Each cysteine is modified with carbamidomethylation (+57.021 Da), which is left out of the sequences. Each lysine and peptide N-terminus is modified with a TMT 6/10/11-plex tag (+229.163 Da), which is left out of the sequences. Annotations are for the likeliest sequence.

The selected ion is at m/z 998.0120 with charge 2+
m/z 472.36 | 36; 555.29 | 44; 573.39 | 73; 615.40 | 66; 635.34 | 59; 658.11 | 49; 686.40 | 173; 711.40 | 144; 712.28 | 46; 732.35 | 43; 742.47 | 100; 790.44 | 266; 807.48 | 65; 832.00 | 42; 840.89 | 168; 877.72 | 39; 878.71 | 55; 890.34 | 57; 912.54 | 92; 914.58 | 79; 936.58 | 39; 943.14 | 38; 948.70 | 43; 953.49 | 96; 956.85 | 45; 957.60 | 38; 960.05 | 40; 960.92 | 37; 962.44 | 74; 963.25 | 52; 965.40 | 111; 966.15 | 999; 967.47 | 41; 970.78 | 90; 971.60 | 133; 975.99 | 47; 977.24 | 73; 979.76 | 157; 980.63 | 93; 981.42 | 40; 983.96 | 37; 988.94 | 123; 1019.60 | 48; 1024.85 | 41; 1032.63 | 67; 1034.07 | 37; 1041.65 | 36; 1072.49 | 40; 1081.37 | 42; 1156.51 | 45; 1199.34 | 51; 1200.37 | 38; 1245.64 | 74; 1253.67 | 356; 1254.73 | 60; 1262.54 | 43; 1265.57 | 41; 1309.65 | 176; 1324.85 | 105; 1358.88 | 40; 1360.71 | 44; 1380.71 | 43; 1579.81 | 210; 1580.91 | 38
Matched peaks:
- 472.36: b2
- 555.29: b3-H2O
- 573.39: b3
- 635.34: y3
- 686.40: b4
- 732.35: y4-H2O
- 790.44: y5-NH3
- 807.48: y5
- 912.54: b6
- 988.94: parent-H2O++
- 1041.65: b7
- 1245.64: b9
- 1309.65: y9
- 1360.71: b10
Shortlist: {"LETLPEEM[Oxidation]GDMQK": "secure, 99%"}
Mods: oxidation on M8; Elemental formula: C79[13C]8H145N17[15N]2O29S2; Explained intensity: 22%; Backbone bonds with an ion: 8 of 12; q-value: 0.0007; Residues whose order the peaks leave open: L1-E2, P5-E6, M11-K13

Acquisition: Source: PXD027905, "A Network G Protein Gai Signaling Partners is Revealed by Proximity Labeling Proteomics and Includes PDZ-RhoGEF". The sample was obtained from Homo sapiens. The digestion used trypsin. Acquisition: CID on Orbitrap Fusion. Fragment masses are of low resolution, good to about 0.5 m/z.